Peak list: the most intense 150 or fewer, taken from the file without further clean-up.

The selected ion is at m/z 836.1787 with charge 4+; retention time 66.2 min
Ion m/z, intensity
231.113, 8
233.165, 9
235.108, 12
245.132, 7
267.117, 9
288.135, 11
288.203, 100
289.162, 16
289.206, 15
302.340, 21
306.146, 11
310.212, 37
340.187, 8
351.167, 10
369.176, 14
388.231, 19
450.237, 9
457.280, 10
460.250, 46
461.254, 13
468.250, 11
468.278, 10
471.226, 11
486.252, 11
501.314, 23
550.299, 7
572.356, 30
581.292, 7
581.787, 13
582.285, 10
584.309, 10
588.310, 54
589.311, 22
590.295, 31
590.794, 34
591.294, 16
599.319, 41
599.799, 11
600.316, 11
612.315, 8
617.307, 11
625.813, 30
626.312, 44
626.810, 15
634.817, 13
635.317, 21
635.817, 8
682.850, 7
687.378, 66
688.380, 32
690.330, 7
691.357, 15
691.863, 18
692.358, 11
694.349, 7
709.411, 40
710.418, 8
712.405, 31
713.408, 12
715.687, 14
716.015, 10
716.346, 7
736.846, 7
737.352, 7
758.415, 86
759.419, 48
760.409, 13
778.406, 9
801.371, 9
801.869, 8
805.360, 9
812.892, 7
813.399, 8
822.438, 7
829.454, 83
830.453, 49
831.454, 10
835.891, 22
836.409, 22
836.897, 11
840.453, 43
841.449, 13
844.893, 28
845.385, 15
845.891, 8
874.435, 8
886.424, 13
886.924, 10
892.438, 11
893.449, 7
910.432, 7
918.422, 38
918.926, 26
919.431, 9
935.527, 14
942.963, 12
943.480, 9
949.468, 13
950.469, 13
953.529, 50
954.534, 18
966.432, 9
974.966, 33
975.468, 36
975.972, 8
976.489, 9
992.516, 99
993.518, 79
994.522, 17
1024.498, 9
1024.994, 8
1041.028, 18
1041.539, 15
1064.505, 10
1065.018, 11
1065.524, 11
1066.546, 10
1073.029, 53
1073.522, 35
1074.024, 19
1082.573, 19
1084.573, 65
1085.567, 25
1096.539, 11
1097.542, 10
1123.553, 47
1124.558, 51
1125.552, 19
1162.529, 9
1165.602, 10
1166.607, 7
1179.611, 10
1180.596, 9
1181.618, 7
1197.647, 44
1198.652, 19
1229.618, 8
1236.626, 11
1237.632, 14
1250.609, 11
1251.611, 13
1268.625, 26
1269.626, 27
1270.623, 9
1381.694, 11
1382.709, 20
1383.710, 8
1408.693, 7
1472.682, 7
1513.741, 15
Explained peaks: 289.162 [y2 +NR] | 388.231 [y3 +V] | 501.314 [y4 +L] | 572.356 [y5 +A] | 709.411 [y6 +H] | 1082.573 [y9 +EIM] | 1229.618 [y10 +M[Oxidation]] | 1472.682 [y12 +NE] | 736.846 [y12++] | 801.371 [y13++ +E] | 844.893 [y14++ +S] | 918.422 [y15++ +F] | 974.966 [y16++ +L] | 1024.498 [y17++ +V] | 1073.029 [y18++ +P] | 715.687 [y18+++] | 486.252 [b5] | 840.453 [b8 +KPE] | 953.529 [b9 +I] | 1084.573 [b10 +M] | 1197.647 [b11 +I] | 599.319 [b11++] | 992.516 [b18++] | 1251.611 [b22++] | 1408.693 [y12-CH4SO] | 812.892 [y14-CH4SO++] | 886.424 [y15-CH4SO++] | 942.963 [y16-CH4SO++] | 1041.028 [y18-CH4SO++] | 1064.505 [y18-NH3++] | 369.176 [b4-H2O] | 468.250 [b5-H2O] | 822.438 [b8-H2O] | 935.527 [b9-H2O] | 1066.546 [b10-H2O] | 310.212 [int(IPV)] | 340.187 [int(PEI)] | 457.280 [int(PVLF)] | 468.278 [int(KPEI)] | 471.226 [int(PEIM)] | 584.309 [int(PEIMI)] | 710.418 [y6 isotope] | 716.015 [y18+++ isotope] | 716.346 [y18+++ 2nd isotope] | 737.352 [y12++ isotope] | 801.869 [y13++ isotope] | 813.399 [y14-CH4SO++ isotope] | 886.924 [y15-CH4SO++ isotope] | 918.926 [y15++ isotope] | 919.431 [y15++ 2nd isotope] | 954.534 [b9 isotope] | 975.468 [y16++ isotope] | 975.972 [y16++ 2nd isotope] | 1024.994 [y17++ isotope] | 1041.539 [y18-CH4SO++ isotope] | 1073.522 [y18++ isotope] | 1074.024 [y18++ 2nd isotope] | 1085.567 [b10 isotope] | 1198.652 [b11 isotope]
Possible sequences:
1. EGVTVKPEIMIPVLFSENEM[Oxidation]EIMHALVNR, probability 50%
2. EGVTVKPEIMIPVLFSENEMEIM[Oxidation]HALVNR, probability 50%
Neutral mass: 3340.686 Da

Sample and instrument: Taxonomy: Giardia duodenalis assemblage B. Conditions of this sample: strain: WBC6; material: trophozoites; genotype: wild type (untransfected); medium: modified TYI-S-33. Cleavage enzyme: trypsin. Peptides were fragmented with HCD and the spectra were recorded on Q Exactive HF.